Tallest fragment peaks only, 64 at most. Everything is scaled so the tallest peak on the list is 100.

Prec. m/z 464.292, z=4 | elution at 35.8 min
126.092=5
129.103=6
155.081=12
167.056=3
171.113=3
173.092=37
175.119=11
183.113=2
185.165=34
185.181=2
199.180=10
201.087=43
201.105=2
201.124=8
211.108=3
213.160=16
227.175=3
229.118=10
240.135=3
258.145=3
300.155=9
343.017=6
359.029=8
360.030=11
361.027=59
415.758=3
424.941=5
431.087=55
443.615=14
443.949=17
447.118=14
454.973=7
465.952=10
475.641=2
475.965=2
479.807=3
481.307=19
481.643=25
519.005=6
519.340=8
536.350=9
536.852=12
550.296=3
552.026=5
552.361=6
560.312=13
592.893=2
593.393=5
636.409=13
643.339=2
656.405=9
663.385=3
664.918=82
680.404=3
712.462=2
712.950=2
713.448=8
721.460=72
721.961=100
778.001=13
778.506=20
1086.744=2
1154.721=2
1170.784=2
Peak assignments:
175.119 → y1 +R
415.758 → y6(2+)
479.807 → y7(2+) +K
536.350 → y8(2+) +I
592.893 → y9(2+) +I
636.409 → y10(2+) +S
664.918 → y11(2+) +G
443.615 → y11(3+)
721.460 → y12(2+) +L
481.307 → y12(3+)
778.001 → y13(2+) +I
519.005 → y13(3+)
552.026 → y14(3+) +V
201.087 → b2 +AE
300.155 → b3 +V
656.405 → y11-17(2+)
712.462 → y12-18(2+)
712.950 → y12-17(2+)
173.092 → a2
240.135 → internal LGS-18
258.145 → internal LGS
443.949 → y11(3+) iso1
481.643 → y12(3+) iso1
519.340 → y13(3+) iso1
552.361 → y14(3+) iso1
721.961 → y12(2+) iso1
778.506 → y13(2+) iso1
Top hit: AEVILGSIIKKKGWRR
Probability correct: 0.99
Lower-ranked matches: -
Molecular formula: C85H148N26O20
Intensity explained: 60%
Organism: Homo sapiens
Residues whose order the peaks leave open: A1-E2, K11-R15

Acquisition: The sample was obtained from Homo sapiens. Protein cleavage by trypsin. Fragmentation by HCD.